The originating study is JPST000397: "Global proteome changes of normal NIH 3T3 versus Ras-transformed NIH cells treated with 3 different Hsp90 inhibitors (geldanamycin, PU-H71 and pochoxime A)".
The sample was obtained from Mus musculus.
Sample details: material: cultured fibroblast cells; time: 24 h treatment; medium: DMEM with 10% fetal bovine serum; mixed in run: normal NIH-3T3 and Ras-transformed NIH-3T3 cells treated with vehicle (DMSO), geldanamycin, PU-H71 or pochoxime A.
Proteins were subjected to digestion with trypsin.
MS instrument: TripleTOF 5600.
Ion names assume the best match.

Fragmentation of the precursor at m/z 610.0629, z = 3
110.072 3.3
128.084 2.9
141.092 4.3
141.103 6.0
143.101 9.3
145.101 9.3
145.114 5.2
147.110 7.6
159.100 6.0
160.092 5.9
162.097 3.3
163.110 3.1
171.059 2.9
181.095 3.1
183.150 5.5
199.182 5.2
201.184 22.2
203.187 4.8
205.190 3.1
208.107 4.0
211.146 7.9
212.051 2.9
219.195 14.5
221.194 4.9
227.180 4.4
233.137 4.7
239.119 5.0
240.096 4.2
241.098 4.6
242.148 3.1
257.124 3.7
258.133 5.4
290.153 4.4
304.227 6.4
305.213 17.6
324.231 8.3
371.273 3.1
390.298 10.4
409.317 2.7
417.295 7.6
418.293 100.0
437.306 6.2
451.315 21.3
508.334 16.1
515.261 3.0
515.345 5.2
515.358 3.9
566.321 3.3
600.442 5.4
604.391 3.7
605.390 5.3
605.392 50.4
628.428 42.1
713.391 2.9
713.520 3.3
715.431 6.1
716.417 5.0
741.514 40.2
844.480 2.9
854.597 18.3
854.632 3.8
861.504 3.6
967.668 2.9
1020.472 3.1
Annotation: IQ internal (242.148) | QQ internal (257.124) | whole tag (305.213) | a(1) (390.298) | b(1) (418.293) | PILL internal (437.306) | y(1) (451.315) | y(2) (508.334) | b(2) (515.345) | a(3) (600.442) | p-17(3+) (604.391) | y(3) (605.392) | b(3) (628.428) | a(4) (713.520) | y(4)-18 (715.431) | y(4)-17 (716.417) | b(4) (741.514) | y(5)-17 (844.480) | b(5) (854.597) | y(5) (861.504) | b(6) (967.668)
Candidate: [iTRAQ8plex]-IPILLIQQPGK[iTRAQ8plex]
Certainty: high, 99%
Other contenders: none
Modifications: an iTRAQ 8-plex tag on the N-terminus and an iTRAQ 8-plex tag on K11 | Calculated mass: 1827.1807 Da | Precursor error: -7.6 ppm | Bond coverage: 9 of 10 | Protein: Processing of 1, ribonuclease P/MRP family, (S. cerevisiae) (Pop1, Q8K205) | Location: 625-635 | Organism: Mus musculus | Stretches of unproven order: none